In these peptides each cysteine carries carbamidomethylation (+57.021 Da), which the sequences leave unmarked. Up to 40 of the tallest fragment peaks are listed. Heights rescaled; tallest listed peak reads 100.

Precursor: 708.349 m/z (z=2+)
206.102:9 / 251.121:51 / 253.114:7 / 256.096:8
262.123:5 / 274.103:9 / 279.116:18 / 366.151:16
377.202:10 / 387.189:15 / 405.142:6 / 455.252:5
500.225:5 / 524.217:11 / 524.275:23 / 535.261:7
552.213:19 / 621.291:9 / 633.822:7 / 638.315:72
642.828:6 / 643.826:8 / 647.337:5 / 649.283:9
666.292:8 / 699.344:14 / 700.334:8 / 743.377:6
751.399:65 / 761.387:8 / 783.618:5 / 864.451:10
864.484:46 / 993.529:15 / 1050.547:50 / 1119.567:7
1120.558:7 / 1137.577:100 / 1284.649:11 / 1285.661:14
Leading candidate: MFSGELINFTEK [confident, 99%]
Modifications: none | Monoisotopic mass: 1414.6803 Da
Explained peaks: a2+ at 251.121, int. SGE-H2O at 256.096, int. SGE at 274.103, b2+ at 279.116, b3+ at 366.151, y3+ at 377.202, int. SGEL at 387.189, a5+ at 524.217, y4+ at 524.275, b5+ at 552.213, y5-NH3+ at 621.291, y11-H2O++ at 633.822, y5+ at 638.315, y11++ at 642.828, precursor-H2O++ at 699.344, y6+ at 751.399, y7+ at 864.484, y8+ at 993.529, y9+ at 1050.547, y10-H2O+ at 1119.567, y10-NH3+ at 1120.558, y10+ at 1137.577, y11+ at 1284.649, y11+ iso1 at 1285.661

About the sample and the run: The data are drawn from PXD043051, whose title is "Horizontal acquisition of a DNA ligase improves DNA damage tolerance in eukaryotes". Sample from Adineta vaga. Recorded for this sample: material: whole animal soluble protein extract. Proteolysis: trypsin. What were the spectra measured on? timsTOF Pro.